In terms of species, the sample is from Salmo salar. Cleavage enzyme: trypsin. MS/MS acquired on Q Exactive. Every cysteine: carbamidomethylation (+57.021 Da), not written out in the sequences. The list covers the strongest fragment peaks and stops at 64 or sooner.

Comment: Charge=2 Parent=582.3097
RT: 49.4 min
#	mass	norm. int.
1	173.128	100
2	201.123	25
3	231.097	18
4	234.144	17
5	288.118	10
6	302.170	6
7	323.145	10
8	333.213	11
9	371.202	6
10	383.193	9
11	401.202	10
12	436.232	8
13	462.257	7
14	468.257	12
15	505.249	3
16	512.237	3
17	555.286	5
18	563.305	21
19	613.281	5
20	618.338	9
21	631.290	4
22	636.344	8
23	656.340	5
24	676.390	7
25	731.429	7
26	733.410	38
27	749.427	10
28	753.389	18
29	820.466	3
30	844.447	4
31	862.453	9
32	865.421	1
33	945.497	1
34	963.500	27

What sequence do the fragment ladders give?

The precursor ion (m/z 582.3097, charge 2+) has a neutral mass of 1162.605 Da.

We read the y series from the C-terminus, starting from water plus a proton (19.018):
y2 234.144: +215.126 = a gap that could be K + S
y3 333.213: +99.069 = V
y4 462.257: +129.044 = E
y5 563.305: +101.048 = T
y6 676.390: +113.085 = L/I
y7 733.410: +57.020 = G
y8 862.453: +129.043 = E
y9 963.500: +101.047 = T
Last y ion to MH+: 200.11 = a gap that could be L/I + S, or T + V

b ions: N-terminus first, starting mass one proton (1.007):
b2 201.123: +200.116 = a gap that could be L/I + S, or T + V
b3 302.170: +101.047 = T

Partial sequence: (200.116 Da)TEGLTEV(215.126 Da). L is written for L/I.

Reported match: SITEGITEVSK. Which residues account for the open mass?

SI accounts for the 200.116 gap (calc. 200.116).
SK accounts for the 215.126 gap (calc. 215.127).
Whole peptide: calculated 1162.608 Da, measured 1162.605.

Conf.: very strong, 99%
Peak annotations:
* 173.128 = a2
* 201.123 = b2
* 231.097 = int. TE
* 234.144 = y2
* 288.118 = int. TEG
* 302.170 = b3
* 333.213 = y3
* 401.202 = int. ITEG
* 462.257 = y4
* 563.305 = y5
* 676.390 = y6
* 733.410 = y7
* 844.447 = y8-H2O
* 862.453 = y8
* 945.497 = y9-H2O
* 963.500 = y9